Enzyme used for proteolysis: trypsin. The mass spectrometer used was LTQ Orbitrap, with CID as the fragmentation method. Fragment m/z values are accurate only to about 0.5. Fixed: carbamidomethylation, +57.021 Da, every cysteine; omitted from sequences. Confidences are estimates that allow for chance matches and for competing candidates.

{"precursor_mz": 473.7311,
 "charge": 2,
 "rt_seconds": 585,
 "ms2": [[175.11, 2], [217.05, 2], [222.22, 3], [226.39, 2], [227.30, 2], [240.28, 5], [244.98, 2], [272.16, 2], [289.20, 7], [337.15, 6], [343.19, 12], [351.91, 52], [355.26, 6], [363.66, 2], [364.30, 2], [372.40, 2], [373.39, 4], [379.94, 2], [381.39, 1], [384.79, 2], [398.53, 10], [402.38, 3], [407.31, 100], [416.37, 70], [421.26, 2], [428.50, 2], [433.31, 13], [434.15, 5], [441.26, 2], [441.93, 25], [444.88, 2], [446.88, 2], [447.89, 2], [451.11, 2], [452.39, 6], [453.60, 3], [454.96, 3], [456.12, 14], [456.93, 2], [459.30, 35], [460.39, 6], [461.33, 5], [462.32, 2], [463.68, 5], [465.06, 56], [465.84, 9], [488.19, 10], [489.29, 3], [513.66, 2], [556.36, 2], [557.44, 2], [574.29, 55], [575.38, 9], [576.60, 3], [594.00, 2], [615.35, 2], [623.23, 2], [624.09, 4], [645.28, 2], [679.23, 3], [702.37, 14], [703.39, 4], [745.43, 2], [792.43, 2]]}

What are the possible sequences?
DEKDGLNR
Probability correct: 99%

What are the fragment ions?
407.31  y(7)-H2O 2+
416.37  y(7) 2+
465.06  precursor-H2O 2+
574.29  y(5)
351.91  y(6) 2+
459.30  y(4)
702.37  y(6)
488.19  b(4)
575.38  y(5) 13C
289.20  y(2)
460.39  y(4) 13C
355.26  b(3)-H2O
703.39  y(6) 13C
489.29  b(4) 13C
402.38  y(3)
217.05  a(2)

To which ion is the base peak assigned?
m/z 407.31 is labelled y(7)-H2O 2+, which refers to the last 7 residues (EKDGLNR), charge 2+ after loss of water.

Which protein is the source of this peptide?
Metabotropic glutamate receptor 1 (Grm1, P97772), residues 132 to 139.